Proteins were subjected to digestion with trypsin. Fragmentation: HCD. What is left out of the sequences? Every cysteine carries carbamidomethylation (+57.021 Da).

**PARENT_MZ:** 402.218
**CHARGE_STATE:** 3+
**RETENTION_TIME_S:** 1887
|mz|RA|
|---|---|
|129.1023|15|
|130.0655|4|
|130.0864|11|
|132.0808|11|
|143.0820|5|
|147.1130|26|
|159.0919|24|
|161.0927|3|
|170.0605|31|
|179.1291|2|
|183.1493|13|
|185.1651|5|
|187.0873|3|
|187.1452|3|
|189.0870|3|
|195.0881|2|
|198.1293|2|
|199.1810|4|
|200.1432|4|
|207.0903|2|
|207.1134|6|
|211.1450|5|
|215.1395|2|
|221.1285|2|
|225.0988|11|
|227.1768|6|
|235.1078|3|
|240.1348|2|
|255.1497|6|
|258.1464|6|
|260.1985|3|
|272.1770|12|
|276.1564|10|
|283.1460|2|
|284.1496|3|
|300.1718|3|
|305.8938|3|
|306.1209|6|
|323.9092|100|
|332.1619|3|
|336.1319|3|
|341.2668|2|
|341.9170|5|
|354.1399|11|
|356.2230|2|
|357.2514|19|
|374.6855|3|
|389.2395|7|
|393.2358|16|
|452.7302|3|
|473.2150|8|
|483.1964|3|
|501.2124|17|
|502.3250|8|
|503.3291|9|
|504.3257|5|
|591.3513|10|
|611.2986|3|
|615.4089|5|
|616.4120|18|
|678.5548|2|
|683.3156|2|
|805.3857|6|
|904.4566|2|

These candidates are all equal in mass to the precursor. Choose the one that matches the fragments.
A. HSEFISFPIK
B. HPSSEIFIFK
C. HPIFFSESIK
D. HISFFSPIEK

A fits best. Matched b and y ions stand at 9 for A, 1 for B, 2 for C and 3 for D.

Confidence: secure
What each peak is: 147.11 is y1, 357.25 is y3, 501.21 is b4, 129.10 is y1-18, 225.10 is b2, 354.14 is b3, 130.09 is y1-17, 591.35 is y5, 473.22 is a4, 504.33 is y4, 260.20 is y2, 332.16 is int. SFP, 483.20 is b4-18, 336.13 is b3-18, 683.32 is b6-18, 179.13 is y3(2+), 207.09 is b2-18